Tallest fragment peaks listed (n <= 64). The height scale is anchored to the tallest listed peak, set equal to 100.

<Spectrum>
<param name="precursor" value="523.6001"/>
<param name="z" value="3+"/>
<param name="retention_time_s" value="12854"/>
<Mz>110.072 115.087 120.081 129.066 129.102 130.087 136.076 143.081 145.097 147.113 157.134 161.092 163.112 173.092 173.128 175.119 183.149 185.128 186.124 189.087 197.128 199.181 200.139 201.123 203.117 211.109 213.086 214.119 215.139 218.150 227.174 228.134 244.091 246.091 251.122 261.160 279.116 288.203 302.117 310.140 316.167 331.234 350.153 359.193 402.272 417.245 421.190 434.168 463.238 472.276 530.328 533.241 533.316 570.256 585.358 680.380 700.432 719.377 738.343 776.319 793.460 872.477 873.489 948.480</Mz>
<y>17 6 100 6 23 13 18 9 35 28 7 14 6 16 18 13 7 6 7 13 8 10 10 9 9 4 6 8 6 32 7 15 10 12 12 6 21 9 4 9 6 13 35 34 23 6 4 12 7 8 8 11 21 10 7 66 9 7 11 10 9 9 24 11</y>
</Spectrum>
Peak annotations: immonium F 120.081 | y1-H2O+ 129.102 | y1-NH3+ 130.087 | y1+ 147.113 | int. AI-CO 157.134 | a2+ 161.092 | int. AI 185.128 | int. NV-CO 186.124 | b2+ 189.087 | y2-H2O+ 200.139 | y2-NH3+ 201.123 | int. NV 214.119 | y2+ 218.150 | int. NE 244.091 | int. MN 246.091 | int. FM-CO 251.122 | int. IF 261.160 | int. FM 279.116 | b3-H2O+ 302.117 | int. MAI 316.167 | y3+ 331.234 | int. FMA 350.153 | y4+ 402.272 | b4+ 434.168 | int. IFMA 463.238 | b5+ 533.241 | y5+ 533.316 | y6+ 680.380 | b7+ 776.319 | y7+ 793.460
Call: TSMNVNEIFMAIAK
Chance of being right: 75%
Other possibilities: TAM[Oxidation]NVNEIFMAIAK, probability 15%
Another sequence also explains some of the peaks.
Precursor neutral mass: 1567.778 Da

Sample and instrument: Sample species: Homo sapiens. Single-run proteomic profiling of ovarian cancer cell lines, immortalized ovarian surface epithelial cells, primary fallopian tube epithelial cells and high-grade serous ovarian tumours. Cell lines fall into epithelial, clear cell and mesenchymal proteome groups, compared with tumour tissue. Sample details: material: cell line; strain: OVSAHO. Enzymatic digestion was performed using trypsin. Dissociation method: HCD.